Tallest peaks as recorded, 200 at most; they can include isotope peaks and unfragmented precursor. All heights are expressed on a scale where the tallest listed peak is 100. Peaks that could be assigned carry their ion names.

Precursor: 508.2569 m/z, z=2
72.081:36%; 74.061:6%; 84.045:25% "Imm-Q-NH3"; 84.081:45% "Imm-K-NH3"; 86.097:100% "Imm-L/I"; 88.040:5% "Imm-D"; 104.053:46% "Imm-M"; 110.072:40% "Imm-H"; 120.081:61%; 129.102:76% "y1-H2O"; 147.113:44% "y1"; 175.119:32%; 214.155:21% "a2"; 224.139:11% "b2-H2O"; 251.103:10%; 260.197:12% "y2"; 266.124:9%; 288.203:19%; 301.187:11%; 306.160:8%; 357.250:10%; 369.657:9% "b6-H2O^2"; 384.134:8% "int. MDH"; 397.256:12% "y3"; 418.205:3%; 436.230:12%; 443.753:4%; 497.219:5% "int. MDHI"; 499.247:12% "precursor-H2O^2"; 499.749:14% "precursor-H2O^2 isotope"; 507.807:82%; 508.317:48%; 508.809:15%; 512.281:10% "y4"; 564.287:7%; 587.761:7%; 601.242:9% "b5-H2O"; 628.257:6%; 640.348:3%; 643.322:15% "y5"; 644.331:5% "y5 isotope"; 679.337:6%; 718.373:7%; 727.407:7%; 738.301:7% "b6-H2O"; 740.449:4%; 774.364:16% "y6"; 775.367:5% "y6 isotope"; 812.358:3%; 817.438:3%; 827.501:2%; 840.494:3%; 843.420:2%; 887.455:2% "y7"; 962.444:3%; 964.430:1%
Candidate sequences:
  QLMMDHIK | secure, 99%
Mass error: +0.2 ppm; Share of listed intensity explained: 56%; Protein: Zinc finger protein 532 (Zfp532, S4R2I9); Residues: 946-953; Species: Mus musculus; Precursor neutral mass: 1014.499 Da

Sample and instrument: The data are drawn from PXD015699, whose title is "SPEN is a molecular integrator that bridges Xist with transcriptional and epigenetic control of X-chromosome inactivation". Organism: Mus musculus. The sample: material: nuclear extract; extract: GFP-trap immunoprecipitate. The peptides come from proteins digested with trypsin. Peptides were fragmented with HCD and the spectra were recorded on Q Exactive HF-X.